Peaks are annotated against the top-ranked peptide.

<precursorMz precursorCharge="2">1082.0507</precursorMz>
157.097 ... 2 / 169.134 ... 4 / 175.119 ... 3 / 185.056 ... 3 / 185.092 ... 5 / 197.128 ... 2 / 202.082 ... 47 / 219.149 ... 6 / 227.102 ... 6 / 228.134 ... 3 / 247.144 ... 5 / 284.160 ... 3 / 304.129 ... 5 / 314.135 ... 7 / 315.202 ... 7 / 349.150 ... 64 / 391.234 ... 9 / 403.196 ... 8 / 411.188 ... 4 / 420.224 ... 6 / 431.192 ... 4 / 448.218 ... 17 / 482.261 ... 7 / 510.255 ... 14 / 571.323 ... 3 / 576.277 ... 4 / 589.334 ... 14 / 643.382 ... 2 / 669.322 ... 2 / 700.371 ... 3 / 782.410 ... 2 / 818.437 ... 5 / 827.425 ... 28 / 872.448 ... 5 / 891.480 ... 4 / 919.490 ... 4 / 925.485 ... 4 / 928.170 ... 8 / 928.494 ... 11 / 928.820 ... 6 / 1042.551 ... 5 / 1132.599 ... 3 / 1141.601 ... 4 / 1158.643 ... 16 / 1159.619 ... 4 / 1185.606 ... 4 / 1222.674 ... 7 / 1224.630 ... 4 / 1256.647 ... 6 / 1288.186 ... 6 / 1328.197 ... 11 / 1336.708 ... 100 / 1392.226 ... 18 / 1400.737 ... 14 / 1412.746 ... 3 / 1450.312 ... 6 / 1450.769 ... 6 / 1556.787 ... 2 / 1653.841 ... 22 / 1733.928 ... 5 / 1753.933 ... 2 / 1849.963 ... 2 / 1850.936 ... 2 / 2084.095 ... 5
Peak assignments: 315.202 y3 | 643.382 y7 | 872.448 y10 | 1185.606 y13 | 1256.647 y14 | 1412.746 y16 | 1556.787 y18 | 1653.841 y19 | 827.425 y19++ | 1849.963 y21 | 925.485 y21++ | 185.092 b2 | 314.135 b3 | 411.188 b4 | 510.255 b5 | 157.097 a2 | 482.261 a5 | 202.082 int GSG | 228.134 int GVA
Best match: SPEPVPGSGVAAEIGGDAVASPAK [0.90]
Calculated monoisotopic mass: 2162.0855 Da; Matched intensity: 29%; Taxon: Mus musculus

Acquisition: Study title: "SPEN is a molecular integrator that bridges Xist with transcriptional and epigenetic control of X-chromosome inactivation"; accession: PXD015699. The biological source of the sample is Mus musculus. Sample conditions: material: nuclear extract; extract: GFP-trap immunoprecipitate. The protease here was trypsin. Peptides were fragmented with HCD and the spectra were recorded on Q Exactive HF-X.